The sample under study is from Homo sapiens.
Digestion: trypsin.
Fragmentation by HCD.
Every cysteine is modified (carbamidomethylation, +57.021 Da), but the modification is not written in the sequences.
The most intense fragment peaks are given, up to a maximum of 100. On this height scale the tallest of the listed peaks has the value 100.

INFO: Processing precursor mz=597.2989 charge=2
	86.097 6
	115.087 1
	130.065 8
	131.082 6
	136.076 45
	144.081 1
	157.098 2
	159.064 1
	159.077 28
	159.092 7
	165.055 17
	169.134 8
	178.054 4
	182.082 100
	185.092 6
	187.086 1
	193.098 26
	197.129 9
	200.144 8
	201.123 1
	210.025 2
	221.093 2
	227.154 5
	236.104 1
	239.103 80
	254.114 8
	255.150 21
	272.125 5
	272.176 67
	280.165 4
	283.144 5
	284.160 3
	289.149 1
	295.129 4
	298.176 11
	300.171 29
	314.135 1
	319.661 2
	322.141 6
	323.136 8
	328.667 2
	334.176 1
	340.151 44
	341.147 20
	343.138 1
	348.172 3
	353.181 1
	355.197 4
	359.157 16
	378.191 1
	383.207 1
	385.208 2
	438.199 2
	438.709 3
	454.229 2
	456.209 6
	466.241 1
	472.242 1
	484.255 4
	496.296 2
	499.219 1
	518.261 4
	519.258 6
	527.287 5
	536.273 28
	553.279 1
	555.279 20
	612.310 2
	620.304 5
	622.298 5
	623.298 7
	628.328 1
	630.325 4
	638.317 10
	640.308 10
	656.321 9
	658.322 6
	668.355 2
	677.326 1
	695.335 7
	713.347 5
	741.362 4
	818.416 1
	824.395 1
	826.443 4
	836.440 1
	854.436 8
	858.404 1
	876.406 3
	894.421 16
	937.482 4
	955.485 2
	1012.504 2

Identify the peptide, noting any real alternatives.
WLPSSSPVTGY, 0.99

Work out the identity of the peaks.
182.082 -> y1, 239.103 -> y2, 272.176 -> a2, 136.076 -> imm(Y), 340.151 -> y3, 300.171 -> b2, 536.273 -> y5, 159.077 -> internal TG, 555.279 -> internal PSSSPV, 359.157 -> internal PSSS, 894.421 -> y9, 298.176 -> internal LPS, 640.308 -> b6-H2O, 197.129 -> internal PV, 254.114 -> internal PSS-H2O, 169.134 -> internal PV-CO, 854.436 -> b8, 159.092 -> imm(W), 623.298 -> y6, 456.209 -> internal PSSSP, 658.322 -> b6, 131.082 -> internal TG-CO, 322.141 -> y3-H2O, 185.092 -> internal PS, 86.097 -> imm(L/I), 272.125 -> internal PSS, 280.165 -> internal LPS-H2O, 518.261 -> y5-H2O, 484.255 -> b4, 355.197 -> internal PVTG, 937.482 -> b9-H2O, 630.325 -> a6, 826.443 -> a8, 876.406 -> y9-H2O, 284.160 -> internal SPV, 385.208 -> internal LPSS, 221.093 -> y2-H2O, 955.485 -> b9, 157.098 -> internal PS-CO, 1012.504 -> b10, 836.440 -> b8-H2O, 553.279 -> b5-H2O, 201.123 -> internal VT, 466.241 -> b4-H2O

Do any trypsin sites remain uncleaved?
Zero.

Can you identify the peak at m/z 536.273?
m/z: 536.273 | Ion: y5 | Description: the last 5 residues (PVTGY), charge 1+

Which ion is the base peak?
Ion: y1. m/z: 182.082. Corresponds to the last residue (Y), charge 1+.

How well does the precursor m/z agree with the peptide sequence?
That is an error of +5.7 ppm, since the calculated m/z is 597.2955.